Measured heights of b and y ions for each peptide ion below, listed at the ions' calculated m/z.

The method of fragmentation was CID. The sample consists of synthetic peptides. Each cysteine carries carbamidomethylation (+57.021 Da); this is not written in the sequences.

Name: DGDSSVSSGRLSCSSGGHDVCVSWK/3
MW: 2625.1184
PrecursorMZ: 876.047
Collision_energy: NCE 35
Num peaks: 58
288.083 2 b3
333.192 5 y2
340.165 1 y5^2
375.115 4 b4
420.224 9 y3
462.147 3 b5
474.704 2 b10^2
515.742 5 y8^2
519.293 4 y4
544.253 6 y9^2
561.215 3 b6
572.764 5 y10^2
574.763 2 b12^2
616.280 7 y11^2
648.247 2 b7
654.778 3 b13^2
659.796 12 y12^2
679.323 13 y5
698.294 4 b14^2
735.279 3 b8
739.811 2 y13^2
741.810 3 b15^2
770.321 6 b16^2
778.392 17 y6
783.327 16 y14^2
798.831 4 b17^2
839.869 24 y15^2
867.361 16 b18^2
893.419 12 y7
917.920 2 y16^2
924.874 21 b19^2
946.431 19 y17^2
948.402 8 b10
974.409 17 b20^2
989.947 22 y18^2
1030.477 8 y8
1033.463 100 y19^2
1054.424 13 b21^2
1061.486 5 b11
1082.997 22 y20^2
1087.499 6 y9
1103.958 19 b22^2
1126.513 35 y21^2
1144.520 12 y10
1147.474 19 b23^2
1148.518 5 b12
1170.029 20 y22^2
1227.542 4 y23^2
1231.552 16 y11
1240.514 11 b24^2
1256.053 1 y24^2
1308.548 4 b13
1318.584 5 y12
1395.580 2 b14
1478.615 2 y13
1482.613 3 b15
1539.634 2 b16
1596.655 5 b17

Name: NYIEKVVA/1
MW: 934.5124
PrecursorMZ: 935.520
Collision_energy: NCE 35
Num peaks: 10
278.114 2 b2
391.198 10 b3
416.287 2 y4
520.240 15 b4
545.329 2 y5
648.335 17 b5
658.413 3 y6
747.404 100 b6
821.477 1 y7
846.472 91 b7

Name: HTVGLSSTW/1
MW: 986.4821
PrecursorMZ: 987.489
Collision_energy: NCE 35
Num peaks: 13
306.145 5 y2
338.182 11 b3
393.177 7 y3
395.204 9 b4
480.209 11 y4
508.288 56 b5
593.293 8 y5
595.320 44 b6
650.314 18 y6
682.352 29 b7
749.383 74 y7
783.400 100 b8
850.430 19 y8

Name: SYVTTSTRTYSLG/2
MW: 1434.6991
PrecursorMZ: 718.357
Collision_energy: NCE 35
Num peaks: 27
251.103 12 b2
276.155 19 y3
350.171 14 b3
439.219 14 y4
442.727 4 y8^2
448.727 2 b8^2
451.219 11 b4
499.251 2 b9^2
540.266 19 y5
543.775 5 y10^2
552.266 7 b5
580.783 30 b10^2
593.309 21 y11^2
624.299 60 b11^2
639.298 11 b6
674.841 12 y12^2
680.841 100 b12^2
696.367 39 y6
797.415 30 y7
884.447 42 y8
896.447 39 b8
985.495 28 y9
997.495 40 b9
1086.543 53 y10
1160.558 98 b10
1185.611 9 y11
1247.590 63 b11

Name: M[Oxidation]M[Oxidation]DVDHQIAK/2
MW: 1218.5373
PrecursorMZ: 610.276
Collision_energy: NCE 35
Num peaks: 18
218.150 29 y2
295.078 29 b2
331.234 29 y3
410.105 29 b3
445.163 29 b7^2
459.293 29 y4
501.705 14 b8^2
509.173 43 b4
536.758 57 y9^2
596.352 100 y5
624.200 29 b5
711.378 100 y6
761.259 29 b6
810.447 43 y7
889.318 29 b7
925.474 100 y8
1002.402 57 b8
1073.439 71 b9

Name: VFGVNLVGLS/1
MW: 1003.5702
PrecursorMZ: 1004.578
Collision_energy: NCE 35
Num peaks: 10
488.308 1 y5
517.277 2 b5
602.351 5 y6
630.361 15 b6
701.419 8 y7
729.429 44 b7
758.441 3 y8
786.451 12 b8
899.535 100 b9
905.509 2 y9